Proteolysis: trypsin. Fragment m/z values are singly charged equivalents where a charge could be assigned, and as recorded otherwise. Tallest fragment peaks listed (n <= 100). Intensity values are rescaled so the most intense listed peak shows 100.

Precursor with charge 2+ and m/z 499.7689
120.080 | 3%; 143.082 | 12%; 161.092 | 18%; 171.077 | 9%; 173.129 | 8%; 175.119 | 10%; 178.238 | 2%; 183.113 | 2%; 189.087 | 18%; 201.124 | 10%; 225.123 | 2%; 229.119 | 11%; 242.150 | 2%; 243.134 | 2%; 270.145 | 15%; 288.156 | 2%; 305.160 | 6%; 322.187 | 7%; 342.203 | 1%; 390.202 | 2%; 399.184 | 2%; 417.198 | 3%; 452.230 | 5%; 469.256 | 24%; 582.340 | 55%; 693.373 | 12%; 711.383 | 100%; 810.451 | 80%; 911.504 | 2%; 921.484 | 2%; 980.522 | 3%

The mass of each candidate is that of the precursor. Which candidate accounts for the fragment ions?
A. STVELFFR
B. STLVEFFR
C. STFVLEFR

A; STVELFFR. b and y ions matched in the spectrum: 10 for A, 6 for B and 5 for C.

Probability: 99%
Ions assigned: 120.080 = Imm-F, 161.092 = a2, 171.077 = b2-18, 173.129 = internal TV-28, 175.119 = y1, 183.113 = internal TV-18, 189.087 = b2, 201.124 = internal TV, 225.123 = internal EL-18, 229.119 = internal VE, 243.134 = internal EL, 270.145 = b3-18, 288.156 = b3, 305.160 = y2-17, 322.187 = y2, 342.203 = internal VEL, 390.202 = internal ELF, 399.184 = b4-18, 417.198 = b4, 452.230 = y3-17, 469.256 = y3, 582.340 = y4, 693.373 = y5-18, 711.383 = y5, 810.451 = y6, 911.504 = y7